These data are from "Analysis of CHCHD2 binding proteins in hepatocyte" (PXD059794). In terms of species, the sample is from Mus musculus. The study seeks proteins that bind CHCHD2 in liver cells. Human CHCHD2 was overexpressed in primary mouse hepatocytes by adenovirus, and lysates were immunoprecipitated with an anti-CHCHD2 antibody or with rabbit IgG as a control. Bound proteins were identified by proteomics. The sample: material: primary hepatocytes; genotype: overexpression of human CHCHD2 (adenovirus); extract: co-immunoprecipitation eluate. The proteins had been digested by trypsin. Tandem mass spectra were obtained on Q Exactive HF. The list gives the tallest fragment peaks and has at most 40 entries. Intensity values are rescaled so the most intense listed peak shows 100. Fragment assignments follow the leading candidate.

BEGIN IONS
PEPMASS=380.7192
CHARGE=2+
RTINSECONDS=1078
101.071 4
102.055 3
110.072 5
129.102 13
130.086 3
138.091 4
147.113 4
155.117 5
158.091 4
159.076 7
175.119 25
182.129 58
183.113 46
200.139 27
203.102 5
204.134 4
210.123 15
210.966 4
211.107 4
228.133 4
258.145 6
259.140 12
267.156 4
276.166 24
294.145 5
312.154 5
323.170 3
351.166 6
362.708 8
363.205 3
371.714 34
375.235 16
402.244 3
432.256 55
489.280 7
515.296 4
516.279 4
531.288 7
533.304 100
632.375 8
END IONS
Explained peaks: 175.119 is y_1; 276.166 is y_2; 375.235 is y_3; 432.256 is y_4; 533.304 is y_5; 267.156 is y_5++; 632.375 is y_6; 228.133 is b_2; 158.091 is y_1-NH3; 259.140 is y_2-NH3; 515.296 is y_5-H2O; 516.279 is y_5-NH3; 210.123 is b_2-H2O; 211.107 is b_2-NH3; 312.154 is b_3-NH3; 101.071 is a_1; 200.139 is a_2; 371.714 is prec-H2O++; 159.076 is internal-TG; 258.145 is internal-VTG
Candidate: QVTGVTR
Probability: 0.99
PTMs: none | Formula: C31H57N11O11 | Explained intensity: 65% | Source protein: Nascent polypeptide-associated complex subunit alpha (Naca, Q60817) | Location: 87-93